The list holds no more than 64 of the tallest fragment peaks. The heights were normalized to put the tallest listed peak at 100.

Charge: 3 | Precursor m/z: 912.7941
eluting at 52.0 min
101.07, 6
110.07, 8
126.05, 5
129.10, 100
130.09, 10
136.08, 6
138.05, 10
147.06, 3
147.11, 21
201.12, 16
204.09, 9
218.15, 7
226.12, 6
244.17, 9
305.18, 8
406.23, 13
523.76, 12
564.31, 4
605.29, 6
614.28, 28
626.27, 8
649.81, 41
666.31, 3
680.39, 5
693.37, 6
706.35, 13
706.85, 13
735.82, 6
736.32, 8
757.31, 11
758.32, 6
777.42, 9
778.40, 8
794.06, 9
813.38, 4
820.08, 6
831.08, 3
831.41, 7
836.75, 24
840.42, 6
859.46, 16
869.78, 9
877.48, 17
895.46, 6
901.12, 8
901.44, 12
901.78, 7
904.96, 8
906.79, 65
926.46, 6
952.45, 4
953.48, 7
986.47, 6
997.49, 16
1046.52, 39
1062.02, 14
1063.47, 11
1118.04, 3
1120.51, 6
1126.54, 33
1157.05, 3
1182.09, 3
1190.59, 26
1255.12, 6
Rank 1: EVKKEEGEAFAREHGLIFMETSAK
Estimated probability: 90%
Other contenders: none
Molecular formula: C120H190N32O39S | Calculated monoisotopic mass: 2735.3589 Da | Explained intensity: 50% | Protein's organism: Homo sapiens | Neutral mass: 2735.360 Da | Stretches of unproven order: G7-L16, M19-E20
Explained peaks: imm. H (110.07); y1-18 (129.10); y1-17 (130.09); y1 (147.11); a2 (201.12); y2 (218.15); y3 (305.18); y4 (406.23); y6 (666.31); y21^3+ (794.06); y7 (813.38); y22^3+ (836.75); b15-18^2+ (840.42); y23^3+ (869.78); y16-18^2+ (895.46); p-18^3+ (906.79); y8 (926.46); y18^2+ (997.49); y19^2+ (1062.02); y20^2+ (1126.54); y21^2+ (1190.59)

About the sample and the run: The sample material stems from Homo sapiens. Recorded for this sample: material: ejaculated spermatozoa. Digested with trypsin. Which fragmentation method? HCD.